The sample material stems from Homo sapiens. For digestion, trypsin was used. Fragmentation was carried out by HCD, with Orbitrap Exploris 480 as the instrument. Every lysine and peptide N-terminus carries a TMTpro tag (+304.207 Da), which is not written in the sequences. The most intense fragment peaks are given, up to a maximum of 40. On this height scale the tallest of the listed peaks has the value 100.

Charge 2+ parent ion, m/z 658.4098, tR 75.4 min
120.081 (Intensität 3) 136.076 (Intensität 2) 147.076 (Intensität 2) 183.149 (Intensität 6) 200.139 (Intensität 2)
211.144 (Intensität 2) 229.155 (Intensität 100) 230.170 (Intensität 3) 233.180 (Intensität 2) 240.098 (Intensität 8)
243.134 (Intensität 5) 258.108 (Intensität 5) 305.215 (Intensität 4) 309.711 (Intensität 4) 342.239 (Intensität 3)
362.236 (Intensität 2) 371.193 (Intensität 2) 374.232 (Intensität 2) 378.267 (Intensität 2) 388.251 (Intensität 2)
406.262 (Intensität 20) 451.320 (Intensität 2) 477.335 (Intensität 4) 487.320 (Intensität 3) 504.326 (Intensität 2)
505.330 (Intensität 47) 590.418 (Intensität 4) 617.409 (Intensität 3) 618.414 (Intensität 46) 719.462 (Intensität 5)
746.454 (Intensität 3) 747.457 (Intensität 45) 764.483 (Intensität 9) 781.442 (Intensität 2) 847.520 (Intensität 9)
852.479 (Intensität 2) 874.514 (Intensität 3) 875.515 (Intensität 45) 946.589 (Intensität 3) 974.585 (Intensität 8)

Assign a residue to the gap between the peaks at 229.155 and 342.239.
The step is 113.084; leucine or isoleucine (L/I) has residue mass 113.084 and matches it.

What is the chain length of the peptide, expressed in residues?
The peptide has 9 residues.

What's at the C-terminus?
It is leucine or isoleucine (L/I).

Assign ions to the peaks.
229.155: y2, 505.330: b2, 618.414: b3, 747.457: b4, 875.515: b5, 406.262: b1, 847.520: a5, 240.098: int(EQ-H2O), 974.585: b6, 243.134: int(LE), 719.462: a4, 258.108: int(EQ), 477.335: a2, 305.215: tag ion, 590.418: a3, 342.239: y3, 487.320: b2-H2O, 946.589: a6, 211.144: y2-H2O, 378.267: a1, 371.193: int(LEQ)

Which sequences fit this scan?
TVLEQVLPI
Probability correct: 0.99

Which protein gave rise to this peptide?
DnaJ homolog subfamily B member 1 (DNAJB1, P25685), residues 332 to 340.

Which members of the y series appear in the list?
y2 and y3.

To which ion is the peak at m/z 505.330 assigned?
The peak at m/z 505.330 is assigned to b2, which represents the first 2 residues (TV), charge 1+.

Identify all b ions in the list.
b1, b2, b3, b4, b5 and b6.